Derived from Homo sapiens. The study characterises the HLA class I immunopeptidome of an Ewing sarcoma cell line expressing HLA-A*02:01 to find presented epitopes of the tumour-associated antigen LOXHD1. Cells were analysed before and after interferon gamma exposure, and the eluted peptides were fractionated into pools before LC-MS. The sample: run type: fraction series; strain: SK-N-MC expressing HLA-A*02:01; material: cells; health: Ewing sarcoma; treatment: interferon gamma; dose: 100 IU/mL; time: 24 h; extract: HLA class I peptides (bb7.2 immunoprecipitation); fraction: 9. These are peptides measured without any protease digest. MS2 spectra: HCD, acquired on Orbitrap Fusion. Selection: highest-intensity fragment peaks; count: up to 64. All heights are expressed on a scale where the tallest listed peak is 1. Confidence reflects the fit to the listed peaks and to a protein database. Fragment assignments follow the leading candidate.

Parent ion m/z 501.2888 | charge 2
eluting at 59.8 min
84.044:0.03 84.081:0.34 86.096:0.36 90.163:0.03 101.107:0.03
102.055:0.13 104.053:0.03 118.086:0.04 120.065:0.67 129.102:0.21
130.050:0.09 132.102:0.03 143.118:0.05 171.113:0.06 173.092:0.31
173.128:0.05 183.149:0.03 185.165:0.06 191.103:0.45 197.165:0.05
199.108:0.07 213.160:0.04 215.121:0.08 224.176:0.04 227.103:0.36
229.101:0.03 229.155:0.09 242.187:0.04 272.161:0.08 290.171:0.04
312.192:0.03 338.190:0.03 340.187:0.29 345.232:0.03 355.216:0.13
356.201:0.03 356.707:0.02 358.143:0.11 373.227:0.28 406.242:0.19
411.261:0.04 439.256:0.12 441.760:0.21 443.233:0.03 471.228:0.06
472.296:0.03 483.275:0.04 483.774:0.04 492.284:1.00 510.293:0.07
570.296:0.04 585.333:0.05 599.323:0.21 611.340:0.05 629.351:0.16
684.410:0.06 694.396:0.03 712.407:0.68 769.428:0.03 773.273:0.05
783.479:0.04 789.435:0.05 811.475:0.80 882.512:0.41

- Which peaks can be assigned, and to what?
  y(1) (120.065), y(2) (191.103), y(3) (290.171), y(6) (629.351), b(2) (242.187), b(3) (373.227), b(5) (599.323), b(6) (712.407), b(6)(2+) (356.707), b(7) (811.475), b(7)(2+) (406.242), b(8) (882.512), b(8)(2+) (441.760), y(1)-H2O (102.055), y(2)-H2O (173.092), y(3)-H2O (272.161), y(6)-H2O (611.340), b(2)-H2O (224.176), b(3)-H2O (355.216), b(3)-NH3 (356.201), b(6)-H2O (694.396), a(1) (101.107), a(3) (345.232), a(6) (684.410), a(7) (783.479), p-H2O(2+) (492.284), internal VA-CO (143.118), internal VA (171.113), internal IV-CO (185.165), internal PE-CO (199.108), internal IV (213.160), internal PE (227.103), internal MP (229.101), internal PEI (340.187), internal MPE (358.143), internal PEIV (439.256), internal LMPE (471.228), internal PEIVA (510.293), imm(E-H2O) (84.044), imm(K-NH3) (84.081), imm(L/I) (86.096), imm(M) (104.053)

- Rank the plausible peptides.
  KLMPEIVAT
Confidence: secure

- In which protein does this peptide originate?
  Stalled ribosome sensor GCN1 (GCN1, Q92616), residues 1734 to 1742.

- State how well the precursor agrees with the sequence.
  theoretical_mz=501.2886; error=+0.3 ppm.

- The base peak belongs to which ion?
  m/z: 492.284 | Ion: p-H2O(2+) | Description: the whole peptide after loss of water